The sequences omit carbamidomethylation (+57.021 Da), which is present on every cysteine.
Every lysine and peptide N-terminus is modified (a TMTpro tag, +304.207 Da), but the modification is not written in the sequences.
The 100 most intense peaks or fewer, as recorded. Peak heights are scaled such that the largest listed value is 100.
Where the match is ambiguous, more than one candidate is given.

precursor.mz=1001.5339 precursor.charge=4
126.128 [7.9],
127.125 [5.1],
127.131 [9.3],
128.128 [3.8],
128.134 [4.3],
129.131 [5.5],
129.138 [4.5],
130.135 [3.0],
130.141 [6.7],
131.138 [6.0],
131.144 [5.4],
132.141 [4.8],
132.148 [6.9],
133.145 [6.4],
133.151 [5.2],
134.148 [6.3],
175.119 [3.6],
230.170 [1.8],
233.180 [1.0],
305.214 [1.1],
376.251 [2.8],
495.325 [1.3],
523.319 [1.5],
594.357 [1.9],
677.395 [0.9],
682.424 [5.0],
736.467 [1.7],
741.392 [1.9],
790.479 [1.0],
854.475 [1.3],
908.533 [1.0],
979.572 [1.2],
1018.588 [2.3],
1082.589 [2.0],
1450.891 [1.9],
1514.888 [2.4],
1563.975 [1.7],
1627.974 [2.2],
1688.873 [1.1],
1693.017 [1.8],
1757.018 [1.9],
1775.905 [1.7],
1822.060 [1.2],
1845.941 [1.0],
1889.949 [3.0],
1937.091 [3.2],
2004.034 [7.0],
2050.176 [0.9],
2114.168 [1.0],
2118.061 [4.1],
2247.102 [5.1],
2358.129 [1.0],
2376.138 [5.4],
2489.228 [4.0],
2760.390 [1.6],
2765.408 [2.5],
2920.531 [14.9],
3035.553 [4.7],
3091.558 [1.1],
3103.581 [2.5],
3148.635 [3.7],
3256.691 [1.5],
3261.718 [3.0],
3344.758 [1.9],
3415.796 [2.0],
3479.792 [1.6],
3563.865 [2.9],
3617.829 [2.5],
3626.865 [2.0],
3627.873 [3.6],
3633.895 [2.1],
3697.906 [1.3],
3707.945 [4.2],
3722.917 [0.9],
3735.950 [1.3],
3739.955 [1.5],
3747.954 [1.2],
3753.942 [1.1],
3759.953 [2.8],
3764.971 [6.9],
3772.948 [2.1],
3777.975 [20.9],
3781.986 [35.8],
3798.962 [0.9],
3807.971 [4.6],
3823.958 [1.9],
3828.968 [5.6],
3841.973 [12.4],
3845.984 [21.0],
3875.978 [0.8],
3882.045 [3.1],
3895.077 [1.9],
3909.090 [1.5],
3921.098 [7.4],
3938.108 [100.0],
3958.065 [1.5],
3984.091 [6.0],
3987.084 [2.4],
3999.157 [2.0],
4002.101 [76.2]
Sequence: AFAM[+15.9949]IIDKLEEDINSSMTNSTAASRPPVTLR (confidence 90%)
PTMs: oxidation on M4 | Molecular formula: C160[13C]14H290N42[15N]4O56S2 | Calculated monoisotopic mass: 4002.1051 Da | Precursor error: +0.3 ppm | Explained intensity: 31% | Bond coverage: 15 of 30 | Source protein: Poly(rC) binding protein 1 (Pcbp1, A0A8I6AH91) | Taxon: Rattus norvegicus | Observed mass: 4002.106 Da | Order not shown by the fragments: I6-D7, D12-I13, S16-R25, P26-L30
Fragment matches: 127.131 reporter, 126.128 reporter, 132.148 reporter, 130.141 reporter, 133.145 reporter, 134.148 reporter, 131.138 reporter, 3828.968 b_30, 129.131 reporter, 131.144 reporter, 2376.138 y_22, 133.151 reporter, 2247.102 y_21, 127.125 reporter, 682.424 y_6, 132.141 reporter, 129.138 reporter, 128.134 reporter, 2118.061 y_20, 2489.228 y_23, 128.128 reporter, 175.119 y_1, 1937.091 b_12-CH4SO, 130.135 reporter, 1889.949 y_18, 3563.865 y_30-CH4SO, 376.251 b_1, 1514.888 b_8, 1018.588 b_7-CH4SO, 1627.974 b_9, 1082.589 b_7, 1757.018 b_10, 741.392 b_4, 594.357 b_3, 1450.891 b_8-CH4SO, 1693.017 b_10-CH4SO, 1563.975 b_9-CH4SO, 1775.905 y_17, 523.319 b_2, 854.475 b_5, 3697.906 b_29-H2O, 495.325 a_2, 979.572 y_9-NH3, 1822.060 b_11-CH4SO, 305.214 whole tag, 1688.873 y_16, 2114.168 b_13, 790.479 b_5-CH4SO, 908.533 y_8-NH3, 2358.129 y_22-H2O, 2050.176 b_13-CH4SO, 677.395 b_4-CH4SO

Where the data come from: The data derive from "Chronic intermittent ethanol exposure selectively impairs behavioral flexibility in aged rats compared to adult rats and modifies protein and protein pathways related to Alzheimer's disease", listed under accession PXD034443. The sample was obtained from Rattus norvegicus. Experimental condition: material: hippocampus; time: young adult (8 weeks old at start); tmt mix: ethanol gavage and water gavage rats; fraction: 13. The peptides come from proteins digested with trypsin. The experiment used Q Exactive HF as its mass spectrometer.